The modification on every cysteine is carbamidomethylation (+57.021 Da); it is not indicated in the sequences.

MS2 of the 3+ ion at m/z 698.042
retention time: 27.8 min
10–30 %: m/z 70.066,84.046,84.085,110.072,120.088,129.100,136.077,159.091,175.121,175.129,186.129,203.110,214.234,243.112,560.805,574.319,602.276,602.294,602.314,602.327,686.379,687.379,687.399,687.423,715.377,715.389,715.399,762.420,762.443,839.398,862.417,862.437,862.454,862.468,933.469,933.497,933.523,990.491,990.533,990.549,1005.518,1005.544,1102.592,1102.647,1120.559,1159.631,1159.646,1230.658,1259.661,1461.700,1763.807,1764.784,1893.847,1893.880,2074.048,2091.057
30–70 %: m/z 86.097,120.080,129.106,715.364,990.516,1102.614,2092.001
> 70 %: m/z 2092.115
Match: RPGGSFIFAGPSGVGKTELSK - 90%
Modifications: none | Backbone bonds with an ion: 7 of 20 | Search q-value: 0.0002 | Residues whose order the peaks leave open: R1-F6, S12-V14, G15-K21
Assigned peaks: [(2092.115, "precursor"), (120.080, "F immonium"), (86.097, "L/I immonium"), (1102.614, "y11"), (990.516, "b10"), (933.497, "b9"), (687.399, "y6-H2O"), (1159.631, "y12"), (70.066, "P immonium"), (762.443, "y7"), (715.389, "b7"), (602.314, "b6"), (1230.658, "y13"), (1005.544, "y10"), (862.454, "b8")]

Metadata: The sample was sourced from Streptomyces globisporus. The sample: material: mycelium; setting: rhizosphere isolate of wild medicinal plants; medium: ISP-4 broth; time: 3 days growth; extract: intracellular proteins, tryptic digest. The protein sample was treated with trypsin for digestion. Source instrument: TripleTOF 5600.